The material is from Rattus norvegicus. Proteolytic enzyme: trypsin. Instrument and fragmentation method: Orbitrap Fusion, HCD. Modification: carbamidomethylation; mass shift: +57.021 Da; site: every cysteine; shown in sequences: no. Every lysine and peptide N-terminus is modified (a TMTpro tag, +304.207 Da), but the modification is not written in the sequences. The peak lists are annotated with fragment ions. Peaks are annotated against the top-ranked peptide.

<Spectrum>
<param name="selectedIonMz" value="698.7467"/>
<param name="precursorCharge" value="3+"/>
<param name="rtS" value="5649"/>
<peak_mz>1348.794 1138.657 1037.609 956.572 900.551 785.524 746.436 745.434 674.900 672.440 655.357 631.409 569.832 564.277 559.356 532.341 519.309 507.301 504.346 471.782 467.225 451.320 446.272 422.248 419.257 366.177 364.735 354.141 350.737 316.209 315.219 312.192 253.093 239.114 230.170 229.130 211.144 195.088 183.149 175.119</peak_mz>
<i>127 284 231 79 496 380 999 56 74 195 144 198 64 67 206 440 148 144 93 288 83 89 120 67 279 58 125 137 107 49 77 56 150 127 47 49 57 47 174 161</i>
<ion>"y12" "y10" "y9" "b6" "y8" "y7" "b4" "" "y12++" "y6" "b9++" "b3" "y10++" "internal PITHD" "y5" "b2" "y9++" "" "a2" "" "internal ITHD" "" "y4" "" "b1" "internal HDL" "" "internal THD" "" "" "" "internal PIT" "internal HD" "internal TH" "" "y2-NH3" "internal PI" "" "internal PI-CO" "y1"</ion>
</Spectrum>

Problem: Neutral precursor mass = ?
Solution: Multiplying (m/z − 1.00728) by 3 gives a neutral mass of 2093.218 Da.

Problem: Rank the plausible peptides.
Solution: NLVDPITHDLIISLAR
Reliability: 0.99

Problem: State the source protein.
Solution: Leucine rich repeat containing 75A (Lrrc75a, A0ABK0MAP6), residues 103 to 118.

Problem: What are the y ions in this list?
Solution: y1, y4, y5, y6, y7, y8, y9, y10 and y12.

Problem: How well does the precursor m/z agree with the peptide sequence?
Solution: Calculation gives m/z 698.7463, hence an error of +0.6 ppm.

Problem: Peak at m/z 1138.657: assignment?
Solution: You are looking at y10 at m/z 1138.657, which corresponds to the last 10 residues (THDLIISLAR), charge 1+.